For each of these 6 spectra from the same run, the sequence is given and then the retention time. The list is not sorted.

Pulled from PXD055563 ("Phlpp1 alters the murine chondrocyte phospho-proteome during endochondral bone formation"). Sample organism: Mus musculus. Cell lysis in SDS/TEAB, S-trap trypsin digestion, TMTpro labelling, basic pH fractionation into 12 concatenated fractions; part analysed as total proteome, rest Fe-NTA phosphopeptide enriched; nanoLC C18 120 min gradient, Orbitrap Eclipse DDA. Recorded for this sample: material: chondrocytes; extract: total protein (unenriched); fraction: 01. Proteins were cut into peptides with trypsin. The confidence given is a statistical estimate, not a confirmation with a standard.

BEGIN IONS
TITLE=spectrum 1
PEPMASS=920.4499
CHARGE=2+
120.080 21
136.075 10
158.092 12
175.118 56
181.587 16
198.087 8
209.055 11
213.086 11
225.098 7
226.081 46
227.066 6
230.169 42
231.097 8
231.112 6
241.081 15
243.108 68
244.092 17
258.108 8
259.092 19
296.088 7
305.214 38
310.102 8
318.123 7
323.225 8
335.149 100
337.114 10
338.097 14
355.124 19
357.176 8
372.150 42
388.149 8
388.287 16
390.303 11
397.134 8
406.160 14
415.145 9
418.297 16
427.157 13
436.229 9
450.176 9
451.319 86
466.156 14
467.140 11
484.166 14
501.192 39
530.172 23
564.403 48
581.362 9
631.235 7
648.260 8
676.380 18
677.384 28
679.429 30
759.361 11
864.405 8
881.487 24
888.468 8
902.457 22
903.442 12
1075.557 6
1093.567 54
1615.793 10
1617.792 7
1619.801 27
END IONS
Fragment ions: 451.32 = y_1+ +K[TMTpro] | 564.40 = y_2+ +I | 679.43 = y_3+ +D | 881.49 = y_5+ +SD | 1093.57 = y_7+ +PD | 243.11 = b_2+ +NQ | 372.15 = b_3+ +E | 501.19 = b_4+ +E | 648.26 = b_5+ +F | 1075.56 = y_7-H2O+ | 225.10 = b_2-H2O+ | 226.08 = b_2-NH3+ | 355.12 = b_3-NH3+ | 484.17 = b_4-NH3+ | 631.24 = b_5-NH3+ | 213.09 = int(PD) | 231.10 = int(EE-CO) | 241.08 = int(EE-H2O) | 258.11 = int(QE) | 259.09 = int(EE) | 388.15 = int(EEF-H2O) | 406.16 = int(EEF) | 415.15 = int(PDSD) | 530.17 = int(PDSDD) | 120.08 = Imm-F | 305.21 = whole tag
Rank 1: NQEEFVPDSDDIK[TMTpro]
Confidence in the match: 0.99
Recorded at 69.3 min

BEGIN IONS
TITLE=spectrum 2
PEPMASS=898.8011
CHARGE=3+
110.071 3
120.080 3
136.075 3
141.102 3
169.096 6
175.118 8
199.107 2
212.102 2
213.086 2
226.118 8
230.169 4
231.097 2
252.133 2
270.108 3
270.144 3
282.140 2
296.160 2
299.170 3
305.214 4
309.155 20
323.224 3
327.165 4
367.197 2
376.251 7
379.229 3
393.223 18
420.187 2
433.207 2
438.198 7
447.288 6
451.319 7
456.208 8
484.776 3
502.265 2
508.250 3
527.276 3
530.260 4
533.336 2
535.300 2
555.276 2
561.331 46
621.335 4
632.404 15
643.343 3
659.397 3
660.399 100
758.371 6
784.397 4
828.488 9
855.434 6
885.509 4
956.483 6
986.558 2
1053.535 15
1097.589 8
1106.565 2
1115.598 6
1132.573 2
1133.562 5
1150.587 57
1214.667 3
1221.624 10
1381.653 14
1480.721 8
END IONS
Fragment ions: 175.12 = y_1+ +R | 393.22 = y_3+ +FA | 508.25 = y_4+ +D | 621.34 = y_5+ +I | 784.40 = y_6+ +Y | 855.43 = y_7+ +A | 956.48 = y_8+ +T | 1053.54 = y_9+ +P | 527.28 = y_9++ | 1150.59 = y_10+ +P | 1221.62 = y_11+ +A | 1381.65 = y_12+ +C[Carbamidomethyl] | 1480.72 = y_13+ +V | 376.25 = b_1+ +[TMTpro]-A | 447.29 = b_2+ +A | 561.33 = b_3+ +N | 660.40 = b_4+ +V | 828.49 = b_6+ +PA | 885.51 = b_7+ +G | 986.56 = b_8+ +T | 1115.60 = b_9+ +E | 1214.67 = b_10+ +V | 1132.57 = y_10-H2O+ | 1133.56 = y_10-NH3+ | 1097.59 = b_9-H2O+ | 533.34 = a_3+ | 632.40 = a_4+ | 141.10 = int(PA-CO) | 169.10 = int(PA) | 199.11 = int(PT) | 213.09 = int(TE-H2O) | 226.12 = int(PAG) | 231.10 = int(TE) | 252.13 = int(PTA-H2O) | 270.14 = int(PTA) | 296.16 = int(PPT) | 327.17 = int(PAGT) | 367.20 = int(APPT) | 433.21 = int(PTAY) | 456.21 = int(PAGTE) | 530.26 = int(PPTAY) | 555.28 = int(PAGTEV) | 643.34 = int(PPTAYI) | 120.08 = Imm-F | 136.08 = Imm-Y | 305.21 = whole tag
Rank 1: [TMTpro]-AANVPAGTEVVC[Carbamidomethyl]APPTAYIDFAR
Confidence in the match: 0.99
Recorded at 101.6 min

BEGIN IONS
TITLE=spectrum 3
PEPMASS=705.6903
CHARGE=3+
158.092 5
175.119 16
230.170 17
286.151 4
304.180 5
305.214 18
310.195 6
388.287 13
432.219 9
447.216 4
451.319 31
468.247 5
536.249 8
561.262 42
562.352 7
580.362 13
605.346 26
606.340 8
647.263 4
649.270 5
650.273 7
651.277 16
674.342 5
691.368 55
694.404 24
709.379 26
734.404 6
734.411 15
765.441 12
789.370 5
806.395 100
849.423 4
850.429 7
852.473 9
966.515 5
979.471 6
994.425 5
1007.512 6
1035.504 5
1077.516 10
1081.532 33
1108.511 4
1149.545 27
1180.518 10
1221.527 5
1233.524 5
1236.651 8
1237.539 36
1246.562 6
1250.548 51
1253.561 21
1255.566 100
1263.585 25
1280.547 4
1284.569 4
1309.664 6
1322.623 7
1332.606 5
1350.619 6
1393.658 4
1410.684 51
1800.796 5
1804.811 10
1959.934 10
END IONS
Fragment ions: 451.32 = y_1+ +K[TMTpro] | 580.36 = y_2+ +E | 694.40 = y_3+ +N | 765.44 = y_4+ +A | 852.47 = y_5+ +S | 966.52 = y_6+ +N | 1309.66 = y_10+ | 691.37 = b_3+ +[TMTpro]-RDD | 806.40 = b_4+ +N[Deamidated] | 447.22 = b_5++ +S | 1035.50 = b_7+ +AA | 1149.55 = b_8+ +N | 1263.59 = b_9+ +N | 1350.62 = b_10+ +S | 562.35 = y_2-H2O+ | 674.34 = b_3-NH3+ | 789.37 = b_4-NH3+ | 1246.56 = b_9-NH3+ | 1332.61 = b_10-H2O+ | 1007.51 = a_7+ | 1322.62 = a_10+ | 305.21 = whole tag
Rank 1: [TMTpro]-RDDN[Deamidated]SAANNSANEK[TMTpro]
Confidence in the match: 0.99
Recorded at 26.1 min

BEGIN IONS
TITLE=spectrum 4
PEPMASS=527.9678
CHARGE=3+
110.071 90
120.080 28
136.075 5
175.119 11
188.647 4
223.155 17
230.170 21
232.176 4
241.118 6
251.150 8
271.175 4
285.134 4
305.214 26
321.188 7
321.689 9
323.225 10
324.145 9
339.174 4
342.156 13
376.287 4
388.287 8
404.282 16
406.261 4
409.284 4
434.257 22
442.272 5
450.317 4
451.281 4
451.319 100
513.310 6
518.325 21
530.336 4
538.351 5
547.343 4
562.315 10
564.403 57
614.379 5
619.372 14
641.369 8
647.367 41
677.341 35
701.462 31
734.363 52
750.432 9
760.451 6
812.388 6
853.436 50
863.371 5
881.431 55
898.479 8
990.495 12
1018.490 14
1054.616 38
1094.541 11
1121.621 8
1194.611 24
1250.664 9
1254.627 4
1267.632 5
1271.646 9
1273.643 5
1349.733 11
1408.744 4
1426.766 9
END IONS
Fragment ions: 451.32 = y_1+ +K[TMTpro] | 564.40 = y_2+ +I | 701.46 = y_3+ +H | 434.26 = b_1+ +[TMTpro]-E | 562.32 = b_2+ +Q | 677.34 = b_3+ +N[Deamidated] | 734.36 = b_4+ +G | 881.43 = b_5+ +F | 1018.49 = b_6+ +H | 406.26 = a_1+ | 853.44 = a_5+ | 990.50 = a_6+ | 223.16 = int(HI-CO) | 251.15 = int(HI) | 285.13 = int(FH) | 342.16 = int(GFH) | 110.07 = Imm-H | 120.08 = Imm-F | 305.21 = whole tag
Rank 1: [TMTpro]-EQN[Deamidated]GFHIK[TMTpro]
Confidence in the match: 0.99
Recorded at 61.8 min

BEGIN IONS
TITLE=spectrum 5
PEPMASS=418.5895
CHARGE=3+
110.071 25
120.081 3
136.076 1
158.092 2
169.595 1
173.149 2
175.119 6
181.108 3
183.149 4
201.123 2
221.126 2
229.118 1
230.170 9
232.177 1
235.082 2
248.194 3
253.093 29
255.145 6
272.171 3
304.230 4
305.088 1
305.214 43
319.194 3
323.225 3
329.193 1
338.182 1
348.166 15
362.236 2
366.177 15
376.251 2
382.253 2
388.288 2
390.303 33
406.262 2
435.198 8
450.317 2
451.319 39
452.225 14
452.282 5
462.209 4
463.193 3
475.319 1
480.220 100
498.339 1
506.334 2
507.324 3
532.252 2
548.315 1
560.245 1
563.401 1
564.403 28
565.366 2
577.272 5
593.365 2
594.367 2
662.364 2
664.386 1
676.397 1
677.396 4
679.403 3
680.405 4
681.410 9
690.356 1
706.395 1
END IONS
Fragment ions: 451.32 = y_1+ +K[TMTpro] | 564.40 = y_2+ +I | 253.09 = b_2+ +HD | 366.18 = b_3+ +L | 480.22 = b_4+ +N | 577.27 = b_5+ +P | 690.36 = b_6+ +L | 235.08 = b_2-H2O+ | 348.17 = b_3-H2O+ | 462.21 = b_4-H2O+ | 463.19 = b_4-NH3+ | 560.25 = b_5-NH3+ | 338.18 = a_3+ | 452.23 = a_4+ | 662.36 = a_6+ | 201.12 = int(DL-CO) | 229.12 = int(DL) | 110.07 = Imm-H | 305.21 = whole tag
Rank 1: HDLNPLIK[TMTpro]
Confidence in the match: 0.99
Recorded at 62.9 min

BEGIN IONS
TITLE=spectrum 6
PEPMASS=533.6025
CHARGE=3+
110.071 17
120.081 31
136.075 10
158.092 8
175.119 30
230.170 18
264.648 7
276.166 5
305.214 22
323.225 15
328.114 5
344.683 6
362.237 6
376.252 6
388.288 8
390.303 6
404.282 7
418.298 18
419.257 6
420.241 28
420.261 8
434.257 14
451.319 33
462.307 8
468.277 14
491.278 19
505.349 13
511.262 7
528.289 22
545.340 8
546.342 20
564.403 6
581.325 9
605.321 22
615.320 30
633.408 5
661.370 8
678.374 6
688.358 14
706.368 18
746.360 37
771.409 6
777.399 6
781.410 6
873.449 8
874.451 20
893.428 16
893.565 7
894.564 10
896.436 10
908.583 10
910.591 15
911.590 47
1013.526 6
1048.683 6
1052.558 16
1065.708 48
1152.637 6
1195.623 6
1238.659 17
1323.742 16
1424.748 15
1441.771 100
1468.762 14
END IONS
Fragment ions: 175.12 = y_1+ +R | 528.29 = y_4+ +PQQ | 264.65 = y_4++ | 615.32 = y_5+ +S | 746.36 = y_6+ +M | 893.43 = y_7+ +F | 420.24 = b_1+ +[TMTpro]-N[Deamidated] | 491.28 = b_2+ +A | 605.32 = b_3+ +N | 706.37 = b_4+ +T | 158.09 = y_1-NH3+ | 511.26 = y_4-NH3+ | 688.36 = b_4-H2O+ | 678.37 = a_4+ | 120.08 = Imm-F | 305.21 = whole tag
Rank 1: [TMTpro]-N[Deamidated]ANTFMSPQQR
Confidence in the match: 0.98
Recorded at 59.4 min